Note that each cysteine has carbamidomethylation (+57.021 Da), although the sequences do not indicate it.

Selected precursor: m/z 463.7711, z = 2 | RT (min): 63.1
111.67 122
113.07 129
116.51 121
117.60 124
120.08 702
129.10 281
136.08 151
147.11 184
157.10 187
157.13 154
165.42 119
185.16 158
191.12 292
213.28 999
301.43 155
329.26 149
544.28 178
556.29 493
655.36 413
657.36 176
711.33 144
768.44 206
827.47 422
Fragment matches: 147.11: y1 +K | 544.28: y4 +SFY | 657.36: y5 +L | 827.47: y7 +GL | 157.10: b2 +VG | 129.10: a2 | 120.08: imm(F) | 136.08: imm(Y)
Peptide call: VGLLSFYK
Confidence: 99%
Formula: C46H71N9O11
Precursor error: +0.4 ppm
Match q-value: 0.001
Protein's organism: Danio rerio
Precursor neutral mass: 925.528 Da

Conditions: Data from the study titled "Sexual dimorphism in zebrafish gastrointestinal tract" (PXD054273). In terms of species, the sample is from Danio rerio. Sample conditions: material: gastrointestinal tract. Digest: trypsin. Instrument: Q Exactive HF (fragmentation by HCD).